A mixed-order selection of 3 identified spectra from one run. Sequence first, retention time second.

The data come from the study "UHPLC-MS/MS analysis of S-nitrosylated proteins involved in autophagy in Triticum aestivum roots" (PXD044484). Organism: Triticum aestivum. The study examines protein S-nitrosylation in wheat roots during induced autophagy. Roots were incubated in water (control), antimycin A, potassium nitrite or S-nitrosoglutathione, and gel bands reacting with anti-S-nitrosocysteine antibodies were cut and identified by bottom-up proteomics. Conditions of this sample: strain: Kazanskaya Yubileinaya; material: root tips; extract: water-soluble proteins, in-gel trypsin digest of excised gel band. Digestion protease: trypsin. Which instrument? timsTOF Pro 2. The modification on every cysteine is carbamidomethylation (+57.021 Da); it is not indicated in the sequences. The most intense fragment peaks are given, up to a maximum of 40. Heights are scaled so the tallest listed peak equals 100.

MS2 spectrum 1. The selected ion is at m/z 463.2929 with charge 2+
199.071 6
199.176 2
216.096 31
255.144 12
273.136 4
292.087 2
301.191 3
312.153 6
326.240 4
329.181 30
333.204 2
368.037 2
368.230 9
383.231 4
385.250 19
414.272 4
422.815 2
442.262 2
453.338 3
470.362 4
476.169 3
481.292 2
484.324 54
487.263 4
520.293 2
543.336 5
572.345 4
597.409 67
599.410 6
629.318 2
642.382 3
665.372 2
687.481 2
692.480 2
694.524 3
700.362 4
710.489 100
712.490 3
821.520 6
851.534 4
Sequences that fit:
- SQLIVLPR [98%]
Annotated peaks: 199.071 b2-17 | 216.096 b2 | 255.144 y2-17 | 301.191 a3 | 312.153 b3-17 | 326.240 int. LIV | 329.181 b3 | 368.230 y3-17 | 385.250 y3 | 414.272 a4 | 442.262 b4 | 484.324 y4 | 597.409 y5 | 710.489 y6 | 821.520 y7-17
tR = 18.4 min

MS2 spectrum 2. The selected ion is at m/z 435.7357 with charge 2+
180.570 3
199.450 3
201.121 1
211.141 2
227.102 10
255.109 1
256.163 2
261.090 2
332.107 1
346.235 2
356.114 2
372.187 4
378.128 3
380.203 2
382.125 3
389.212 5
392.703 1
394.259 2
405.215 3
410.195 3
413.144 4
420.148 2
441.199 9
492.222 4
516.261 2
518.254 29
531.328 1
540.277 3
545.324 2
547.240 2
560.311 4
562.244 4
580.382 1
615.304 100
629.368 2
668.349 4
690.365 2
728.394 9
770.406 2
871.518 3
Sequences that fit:
- AALPEVDR [95%]
Annotated peaks: 211.141 int. LP | 227.102 int. PE | 256.163 b3 | 372.187 y3-17 | 389.212 y3 | 441.199 int. PEVD | 518.254 y4 | 615.304 y5 | 728.394 y6
tR = 14.0 min

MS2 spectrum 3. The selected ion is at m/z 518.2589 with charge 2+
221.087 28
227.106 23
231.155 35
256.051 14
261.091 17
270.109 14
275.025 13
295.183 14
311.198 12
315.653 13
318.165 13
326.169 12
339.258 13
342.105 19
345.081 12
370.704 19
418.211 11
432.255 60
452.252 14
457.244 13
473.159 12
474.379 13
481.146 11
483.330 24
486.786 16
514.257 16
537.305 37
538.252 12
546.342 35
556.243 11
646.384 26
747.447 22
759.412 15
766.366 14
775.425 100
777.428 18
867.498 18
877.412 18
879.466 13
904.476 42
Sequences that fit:
- MEETLSGLR [98%]
Annotated peaks: 261.091 b2 | 432.255 y4 | 646.384 y6 | 775.425 y7 | 904.476 y8
tR = 15.5 min